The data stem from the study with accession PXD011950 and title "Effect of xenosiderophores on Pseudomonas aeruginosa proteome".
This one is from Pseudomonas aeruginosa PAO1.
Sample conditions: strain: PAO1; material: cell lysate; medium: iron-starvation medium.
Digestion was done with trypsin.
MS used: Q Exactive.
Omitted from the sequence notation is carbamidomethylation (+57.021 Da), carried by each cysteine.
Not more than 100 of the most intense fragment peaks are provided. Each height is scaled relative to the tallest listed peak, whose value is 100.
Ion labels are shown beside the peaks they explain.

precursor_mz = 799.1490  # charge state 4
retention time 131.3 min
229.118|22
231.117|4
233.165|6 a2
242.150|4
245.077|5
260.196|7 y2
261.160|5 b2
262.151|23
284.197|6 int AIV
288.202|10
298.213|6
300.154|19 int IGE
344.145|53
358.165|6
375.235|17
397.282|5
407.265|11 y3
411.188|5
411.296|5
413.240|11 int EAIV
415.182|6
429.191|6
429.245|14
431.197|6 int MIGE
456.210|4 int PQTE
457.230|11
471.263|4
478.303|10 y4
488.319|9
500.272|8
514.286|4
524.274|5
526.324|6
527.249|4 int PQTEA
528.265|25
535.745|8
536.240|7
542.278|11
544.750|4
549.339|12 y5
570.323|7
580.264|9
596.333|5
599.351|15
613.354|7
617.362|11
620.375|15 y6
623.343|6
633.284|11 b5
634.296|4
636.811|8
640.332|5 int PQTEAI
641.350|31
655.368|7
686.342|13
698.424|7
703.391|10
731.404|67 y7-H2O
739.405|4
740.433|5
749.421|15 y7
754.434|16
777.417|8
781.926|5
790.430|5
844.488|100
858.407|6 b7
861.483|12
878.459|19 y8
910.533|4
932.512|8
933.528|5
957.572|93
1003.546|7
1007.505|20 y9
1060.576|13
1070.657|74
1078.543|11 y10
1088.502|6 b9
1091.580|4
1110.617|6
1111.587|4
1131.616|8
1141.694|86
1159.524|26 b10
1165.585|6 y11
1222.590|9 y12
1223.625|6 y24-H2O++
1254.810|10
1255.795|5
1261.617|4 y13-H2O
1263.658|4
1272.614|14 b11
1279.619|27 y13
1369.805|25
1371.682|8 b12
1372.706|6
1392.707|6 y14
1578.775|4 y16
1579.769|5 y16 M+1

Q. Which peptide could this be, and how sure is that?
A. LFQEDPQTEAIVMIGEIGGSAEEEAAAFIK [99%]